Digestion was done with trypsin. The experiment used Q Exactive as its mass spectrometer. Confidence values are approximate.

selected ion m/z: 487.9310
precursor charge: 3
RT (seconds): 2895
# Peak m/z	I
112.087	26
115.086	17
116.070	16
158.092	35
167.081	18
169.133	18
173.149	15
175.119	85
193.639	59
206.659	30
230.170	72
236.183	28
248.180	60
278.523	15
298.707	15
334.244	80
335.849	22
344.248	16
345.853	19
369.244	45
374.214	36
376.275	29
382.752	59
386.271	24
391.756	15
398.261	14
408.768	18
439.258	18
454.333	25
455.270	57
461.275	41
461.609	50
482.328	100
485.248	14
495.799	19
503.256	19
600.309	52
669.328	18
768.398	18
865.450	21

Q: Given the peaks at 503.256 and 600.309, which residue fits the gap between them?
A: Here the gap is 97.053, a match for proline (P) with its residue mass of 97.053.

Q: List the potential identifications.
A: (tmt)-RIPVS(ph)PEQAR [confident]

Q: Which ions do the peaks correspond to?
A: imm(R-NH3) 112.087, y1-NH3 158.092, y1 175.119, b1²⁺ 193.639, tag ion 230.170, b3²⁺ 298.707, y3 374.214, b5-H3PO4²⁺ 382.752, b1 386.271, precursor-H3PO4³⁺ 455.270, b2-NH3 482.328, y4-H2O 485.248, b7-H3PO4²⁺ 495.799, y4 503.256, y5 600.309, y6-H3PO4 669.328, y7-H3PO4 768.398, y8-H3PO4 865.450

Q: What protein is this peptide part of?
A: Actin-related protein 8 (ACTR8, Q9H981), residues 128 to 137.

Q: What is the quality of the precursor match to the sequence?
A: Expected m/z 487.9307; deviation +0.5 ppm.